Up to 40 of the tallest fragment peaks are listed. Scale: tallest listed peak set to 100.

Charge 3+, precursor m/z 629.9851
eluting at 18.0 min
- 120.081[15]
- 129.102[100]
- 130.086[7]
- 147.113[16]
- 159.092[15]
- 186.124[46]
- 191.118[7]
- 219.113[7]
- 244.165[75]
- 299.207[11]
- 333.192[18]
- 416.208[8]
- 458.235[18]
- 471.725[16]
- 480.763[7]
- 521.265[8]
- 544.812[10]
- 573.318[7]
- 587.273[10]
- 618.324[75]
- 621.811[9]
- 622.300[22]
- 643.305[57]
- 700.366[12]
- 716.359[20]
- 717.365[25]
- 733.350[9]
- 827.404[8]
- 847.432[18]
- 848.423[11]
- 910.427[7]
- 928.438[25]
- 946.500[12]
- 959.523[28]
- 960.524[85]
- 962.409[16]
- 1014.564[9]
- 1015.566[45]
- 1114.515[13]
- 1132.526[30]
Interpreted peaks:
mz,ion
458.235,y4
847.432,y7
471.725,b8^2
120.081,immonium F
700.366,y6
946.500,y8
587.273,y5
521.265,b9^2
191.118,a2
219.113,b2
Plausible peptides:
1. FAEKNSHQVFLEPEGR (90%)
Calculated monoisotopic mass: 1886.9275 Da
Precursor mass error: +3.2 ppm
Matched intensity: 13%
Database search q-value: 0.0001
Protein's organism: Akkermansia muciniphila
Measured neutral mass: 1886.933 Da
Residues the ladder does not order: F1-A2, E3-Q8, P13-R16
Likely interfering peptide: KGINDDPSTWK, 2+, precursor 630.82. Ions: y1 147.113, b2 186.124, b3 299.207, y2 333.192, y5 618.324, b6 643.305, y6 733.350, b9 928.438, b10 1114.515, y10 1132.526

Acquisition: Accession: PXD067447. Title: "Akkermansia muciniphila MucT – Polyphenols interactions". The sample comes from Akkermansia muciniphila ATCC BAA-835. Sample details: strain: MucT (ATCC BAA-835); material: cells; medium: basal medium; treatment: vehicle control; time: 12 h. Protein digestion was performed with trypsin. Instrument: Orbitrap Exploris 480; fragmentation: HCD.